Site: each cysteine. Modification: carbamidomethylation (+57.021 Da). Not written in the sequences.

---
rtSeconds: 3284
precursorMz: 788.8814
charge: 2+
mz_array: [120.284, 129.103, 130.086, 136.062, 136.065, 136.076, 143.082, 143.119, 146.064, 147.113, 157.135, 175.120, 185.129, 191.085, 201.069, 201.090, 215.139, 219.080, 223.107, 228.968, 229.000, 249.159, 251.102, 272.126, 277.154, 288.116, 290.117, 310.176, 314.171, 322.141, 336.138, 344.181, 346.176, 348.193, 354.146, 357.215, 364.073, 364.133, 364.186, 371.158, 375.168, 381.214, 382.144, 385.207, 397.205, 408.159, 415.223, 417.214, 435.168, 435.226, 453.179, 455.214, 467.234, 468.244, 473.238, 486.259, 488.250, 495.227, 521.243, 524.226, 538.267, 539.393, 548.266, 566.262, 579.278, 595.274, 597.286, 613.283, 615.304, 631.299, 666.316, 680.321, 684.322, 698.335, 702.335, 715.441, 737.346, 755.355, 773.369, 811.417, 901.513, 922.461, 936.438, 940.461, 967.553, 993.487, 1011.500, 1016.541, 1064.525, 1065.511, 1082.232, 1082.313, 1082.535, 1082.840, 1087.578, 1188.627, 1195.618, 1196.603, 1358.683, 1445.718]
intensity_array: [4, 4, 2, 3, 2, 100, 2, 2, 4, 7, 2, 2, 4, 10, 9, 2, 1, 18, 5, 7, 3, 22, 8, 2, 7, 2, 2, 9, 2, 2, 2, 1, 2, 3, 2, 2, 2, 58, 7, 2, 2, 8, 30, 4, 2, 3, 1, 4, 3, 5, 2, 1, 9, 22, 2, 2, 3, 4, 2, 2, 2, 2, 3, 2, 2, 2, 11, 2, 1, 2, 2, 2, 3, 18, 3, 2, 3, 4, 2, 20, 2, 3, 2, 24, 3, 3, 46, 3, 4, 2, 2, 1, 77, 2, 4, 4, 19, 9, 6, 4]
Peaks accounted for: 129.103 = y(1)-H2O | 130.086 = y(1)-NH3 | 136.076 = imm(Y) | 143.082 = int. AA | 147.113 = y(1) | 157.135 = int. IA-CO | 185.129 = int. IA | 191.085 = a(2) | 201.069 = b(2)-H2O | 215.139 = int. LT | 219.080 = b(2) | 223.107 = int. SY-CO | 249.159 = int. YI-CO | 251.102 = int. SY | 272.126 = int. AAE | 277.154 = int. YI | 288.116 = int. ESA | 310.176 = y(2) | 314.171 = int. AEL | 322.141 = int. SAY | 344.181 = int. ELT | 348.193 = int. YIA | 354.146 = a(3) | 364.133 = b(3)-H2O | 364.186 = y(3)-NH3 | 381.214 = y(3) | 382.144 = b(3) | 385.207 = int. IAAE | 397.205 = y(7)-H2O(2+) | 435.226 = int. SYIA | 467.234 = a(4) | 468.244 = y(4) | 495.227 = b(4) | 538.267 = a(5) | 566.262 = b(5) | 579.278 = y(5)-H2O | 597.286 = y(5) | 680.321 = y(6)-H2O | 698.335 = y(6) | 811.417 = y(7) | 940.461 = y(8) | 993.487 = y(9)-H2O | 1011.500 = y(9) | 1064.525 = y(10)-H2O | 1065.511 = y(10)-NH3 | 1082.535 = y(10) | 1195.618 = y(11) | 1358.683 = y(12) | 1445.718 = y(13)
Possible peptides: {"MSYIAAELTESAYK": 0.99}
Molecular formula: C70H109N15O24S
Theoretical neutral mass: 1575.7491 Da
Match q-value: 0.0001
Measured neutral mass: 1575.748 Da
Residues the ladder does not order: none

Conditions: Sample details: organism: Metallosphaera javensis; material: whole cells; treatment: none (host monoculture). The protein sample was treated with trypsin for digestion. Run on Orbitrap Exploris 480, fragmented with HCD.